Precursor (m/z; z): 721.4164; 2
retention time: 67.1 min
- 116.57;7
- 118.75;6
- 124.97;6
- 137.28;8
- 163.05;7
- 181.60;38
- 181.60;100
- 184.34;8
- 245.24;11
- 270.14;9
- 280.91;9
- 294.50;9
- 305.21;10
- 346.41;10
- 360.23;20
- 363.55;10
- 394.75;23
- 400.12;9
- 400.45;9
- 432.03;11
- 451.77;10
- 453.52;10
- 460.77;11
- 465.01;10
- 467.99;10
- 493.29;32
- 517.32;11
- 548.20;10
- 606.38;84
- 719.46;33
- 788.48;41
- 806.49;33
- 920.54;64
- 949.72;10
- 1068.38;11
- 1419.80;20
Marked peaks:
305.21: whole tag
493.29: b2
606.38: b3
719.46: b4
788.48: b5-H2O
806.49: b5
920.54: b6
Best match: [TMTpro]-STLLSNLAGVY
Confidence: 99%
Modified residues: a TMTpro tag on the N-terminus | Elemental formula: C59[13C]7H109N13[15N]2O20 | Explained intensity: 41% | Cleavages seen: 5 of 10 | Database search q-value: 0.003 | Source protein: Developmentally-regulated GTP-binding protein 1 (Drg1, P32233) | Position in protein: 78-88 | Organism: Mus musculus | Order not fixed by the main ion series: S1-T2, L7-Y11

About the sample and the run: Sample: Mus musculus. Conditions of this sample: multiplex: pooled TMTpro-16plex channels of mixed experimental conditions. The sample was digested using trypsin. Mass spectrometer Orbitrap Eclipse, fragmentation HCD.